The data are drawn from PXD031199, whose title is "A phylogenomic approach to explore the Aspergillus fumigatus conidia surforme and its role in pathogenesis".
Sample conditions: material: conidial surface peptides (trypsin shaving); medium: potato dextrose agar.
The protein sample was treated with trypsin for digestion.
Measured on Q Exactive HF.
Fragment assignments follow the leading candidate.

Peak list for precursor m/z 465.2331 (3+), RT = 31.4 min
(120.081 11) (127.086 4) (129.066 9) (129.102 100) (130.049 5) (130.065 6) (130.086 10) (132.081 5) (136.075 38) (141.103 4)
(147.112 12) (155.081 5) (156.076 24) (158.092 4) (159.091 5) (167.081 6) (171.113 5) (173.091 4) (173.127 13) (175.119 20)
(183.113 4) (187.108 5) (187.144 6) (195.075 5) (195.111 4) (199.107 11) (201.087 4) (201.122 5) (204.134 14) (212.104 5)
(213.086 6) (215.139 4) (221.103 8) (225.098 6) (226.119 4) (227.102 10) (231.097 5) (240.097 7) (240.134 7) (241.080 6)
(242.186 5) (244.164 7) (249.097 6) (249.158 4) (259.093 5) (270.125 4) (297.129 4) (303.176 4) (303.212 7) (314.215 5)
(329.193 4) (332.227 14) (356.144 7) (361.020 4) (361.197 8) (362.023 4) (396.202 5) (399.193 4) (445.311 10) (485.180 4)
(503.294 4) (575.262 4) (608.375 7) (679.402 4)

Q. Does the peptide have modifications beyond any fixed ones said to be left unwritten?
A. No modification to report.

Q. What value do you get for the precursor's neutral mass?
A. 1392.677 Da, found by subtracting 1.00728 from the m/z and multiplying the difference by 3.

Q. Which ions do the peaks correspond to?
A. 129.102 y1-H2O, 130.086 y1-NH3, 136.075 Imm-Y, 147.112 y1, 171.113 a2, 187.108 y2-NH3, 199.107 b2, 204.134 y2, 314.215 y3-H2O, 332.227 y3, 356.144 internal-PEE, 445.311 y4, 608.375 y5

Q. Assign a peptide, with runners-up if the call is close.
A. TPEEEEAYIKGK [99%]